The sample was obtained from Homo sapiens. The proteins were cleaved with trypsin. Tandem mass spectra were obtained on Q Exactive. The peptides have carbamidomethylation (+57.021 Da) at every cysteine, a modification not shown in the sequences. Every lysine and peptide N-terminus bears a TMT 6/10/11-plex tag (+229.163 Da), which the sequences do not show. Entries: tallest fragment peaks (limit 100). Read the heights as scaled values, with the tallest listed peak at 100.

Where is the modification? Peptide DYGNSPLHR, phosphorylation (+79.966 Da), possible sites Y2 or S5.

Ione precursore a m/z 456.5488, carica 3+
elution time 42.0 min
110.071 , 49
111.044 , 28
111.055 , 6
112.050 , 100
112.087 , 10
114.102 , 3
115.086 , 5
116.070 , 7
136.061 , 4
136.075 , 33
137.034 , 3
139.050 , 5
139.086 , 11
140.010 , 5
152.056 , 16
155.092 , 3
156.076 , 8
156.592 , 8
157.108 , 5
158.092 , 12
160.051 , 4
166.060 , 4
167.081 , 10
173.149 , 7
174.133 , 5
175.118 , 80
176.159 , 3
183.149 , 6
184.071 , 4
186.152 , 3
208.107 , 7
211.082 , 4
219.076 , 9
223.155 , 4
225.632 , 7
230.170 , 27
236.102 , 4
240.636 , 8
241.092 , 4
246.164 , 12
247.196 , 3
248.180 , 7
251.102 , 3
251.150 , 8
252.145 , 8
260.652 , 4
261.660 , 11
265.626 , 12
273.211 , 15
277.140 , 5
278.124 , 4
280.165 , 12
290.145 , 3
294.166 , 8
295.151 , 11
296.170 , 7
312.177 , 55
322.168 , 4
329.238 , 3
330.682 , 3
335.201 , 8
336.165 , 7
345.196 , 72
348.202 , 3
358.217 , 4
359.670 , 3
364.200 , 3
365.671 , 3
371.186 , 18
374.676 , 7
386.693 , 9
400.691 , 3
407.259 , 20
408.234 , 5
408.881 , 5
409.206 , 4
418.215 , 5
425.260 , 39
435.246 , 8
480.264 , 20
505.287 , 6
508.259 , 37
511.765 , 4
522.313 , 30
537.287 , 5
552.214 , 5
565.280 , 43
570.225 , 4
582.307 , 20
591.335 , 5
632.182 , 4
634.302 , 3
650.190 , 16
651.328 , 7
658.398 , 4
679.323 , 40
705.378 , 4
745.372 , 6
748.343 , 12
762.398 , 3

The modification sits at S5, so the peptide is DYGNS[Phospho]PLHR. b2 at 508.259, b3 at 565.280 and b4 at 679.323: consistent with S5, not with Y2.

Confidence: very strong, 99%
Explained peaks: imm(H) 110.071; imm(R-NH3) 112.087; imm(Y) 136.075; y2++ 156.592; y1-H2O 157.108; y1-NH3 158.092; y1 175.118; int(LH-CO) 223.155; whole tag 230.170; int(LH) 251.150; y4++ 261.660; y2-H2O 294.166; y2-NH3 295.151; y5-H3PO4++ 296.170; y2 312.177; b1 345.196; int(PLH) 348.202; y3-NH3 408.234; y3 425.260; a2 480.264; y4-NH3 505.287; b2 508.259; y4 522.313; a3 537.287; b3 565.280; y5-H3PO4 591.335; a4 651.328; b4 679.323; y6-H3PO4 705.378; b5-H3PO4 748.343; y7-H3PO4 762.398